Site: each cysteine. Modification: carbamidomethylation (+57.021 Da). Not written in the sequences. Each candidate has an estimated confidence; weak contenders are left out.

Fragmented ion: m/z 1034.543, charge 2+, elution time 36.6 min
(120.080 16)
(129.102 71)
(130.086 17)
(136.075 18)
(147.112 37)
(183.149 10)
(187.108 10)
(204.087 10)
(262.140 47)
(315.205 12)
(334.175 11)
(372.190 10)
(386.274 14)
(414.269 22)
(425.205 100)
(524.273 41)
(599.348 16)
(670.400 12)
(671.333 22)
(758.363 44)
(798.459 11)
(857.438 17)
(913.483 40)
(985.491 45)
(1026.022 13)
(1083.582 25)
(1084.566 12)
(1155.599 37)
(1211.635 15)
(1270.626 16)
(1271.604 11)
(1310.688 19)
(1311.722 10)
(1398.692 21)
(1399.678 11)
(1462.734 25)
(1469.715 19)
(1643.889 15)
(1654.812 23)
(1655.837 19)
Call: KVSVGQAQDGIGAVSFVYDK
Probability: 99%
Modified residues: none; Theoretical neutral mass: 2067.0637 Da; Explained intensity: 88%; Cleavages seen: 14 of 19; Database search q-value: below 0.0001; Precursor neutral mass: 2067.071 Da; Order taken from the database: K1-S3, G5-Q6, G10-I11, G12-A13
Fragment ions: 120.08 -> imm F; 129.10 -> y1-H2O; 130.09 -> y1-NH3; 136.08 -> imm Y; 147.11 -> y1; 187.11 -> VS internal; 262.14 -> y2; 315.21 -> b3; 334.18 -> VSF internal; 386.27 -> a4; 414.27 -> b4; 425.21 -> y3; 524.27 -> y4; 599.35 -> b6; 670.40 -> b7; 671.33 -> y5; 758.36 -> y6; 798.46 -> b8; 857.44 -> y7; 913.48 -> b9; 985.49 -> y9; 1026.02 -> parent-NH3++; 1083.58 -> b11; 1155.60 -> y11; 1211.64 -> b13; 1270.63 -> y12; 1310.69 -> b14; 1398.69 -> y13; 1469.72 -> y14; 1643.89 -> b17; 1654.81 -> y16

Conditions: Sample organism: Arabidopsis thaliana. Sample conditions: strain: Col-0; material: seedling nuclei; time: 15-day-old seedlings; medium: MS medium with 1% sucrose; extract: nuclear protein extract. The proteins underwent trypsin digestion. The instrument was Q Exactive Plus.